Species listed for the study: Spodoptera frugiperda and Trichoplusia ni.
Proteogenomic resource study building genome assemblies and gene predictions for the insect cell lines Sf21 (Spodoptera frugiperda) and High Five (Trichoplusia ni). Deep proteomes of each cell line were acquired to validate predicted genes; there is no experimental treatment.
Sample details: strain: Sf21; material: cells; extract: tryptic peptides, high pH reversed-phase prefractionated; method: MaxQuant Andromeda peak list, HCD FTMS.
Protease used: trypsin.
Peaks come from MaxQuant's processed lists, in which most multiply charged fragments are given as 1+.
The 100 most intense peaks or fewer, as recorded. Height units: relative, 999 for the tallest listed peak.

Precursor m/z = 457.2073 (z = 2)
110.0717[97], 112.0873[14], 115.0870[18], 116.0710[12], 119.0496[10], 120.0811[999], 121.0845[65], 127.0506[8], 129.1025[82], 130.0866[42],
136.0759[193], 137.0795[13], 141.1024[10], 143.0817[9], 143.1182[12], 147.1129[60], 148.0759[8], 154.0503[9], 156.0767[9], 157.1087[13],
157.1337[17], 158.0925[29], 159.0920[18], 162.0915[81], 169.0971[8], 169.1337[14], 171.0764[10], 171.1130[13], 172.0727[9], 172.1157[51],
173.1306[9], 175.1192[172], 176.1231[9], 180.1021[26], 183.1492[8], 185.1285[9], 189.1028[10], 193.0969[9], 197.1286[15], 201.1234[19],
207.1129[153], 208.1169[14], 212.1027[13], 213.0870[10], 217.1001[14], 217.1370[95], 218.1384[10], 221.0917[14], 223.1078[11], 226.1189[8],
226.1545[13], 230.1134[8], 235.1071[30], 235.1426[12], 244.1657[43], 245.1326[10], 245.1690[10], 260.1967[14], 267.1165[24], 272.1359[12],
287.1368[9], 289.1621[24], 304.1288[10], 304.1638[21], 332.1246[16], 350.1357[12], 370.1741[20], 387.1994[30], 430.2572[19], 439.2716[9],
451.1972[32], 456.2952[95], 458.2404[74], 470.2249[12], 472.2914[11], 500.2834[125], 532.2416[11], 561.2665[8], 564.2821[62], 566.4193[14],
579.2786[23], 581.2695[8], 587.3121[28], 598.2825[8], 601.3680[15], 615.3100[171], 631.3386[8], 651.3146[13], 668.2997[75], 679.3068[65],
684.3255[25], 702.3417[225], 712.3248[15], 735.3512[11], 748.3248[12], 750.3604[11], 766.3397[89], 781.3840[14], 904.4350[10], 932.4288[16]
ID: FSDLM[+15.9949]ER
Est. probability: 99%
Calculated mass: 912.4011 Da
Observed mass: 912.400 Da
Order not fixed by the main ion series: none
Fragment assignments:
imm. F	120.0811
y6-CH4SO	702.3417
y1	175.1192
y5-CH4SO	615.3100
a2	207.1129
y4-CH4SO	500.2834
y6	766.3397
imm. F isotope	121.0845
y5	679.3068
y4	564.2821
y3	451.1972
y3-CH4SO	387.1994
b2	235.1071
y1-NH3	158.0925
y2	304.1638
b3-H2O	332.1246
a2 isotope	208.1169
imm. R-NH3	112.0873
b2-H2O	217.1001
y1-H2O	157.1087
y6-H2O	748.3248
b3	350.1357
y1 isotope	176.1231
y2-NH3	287.1368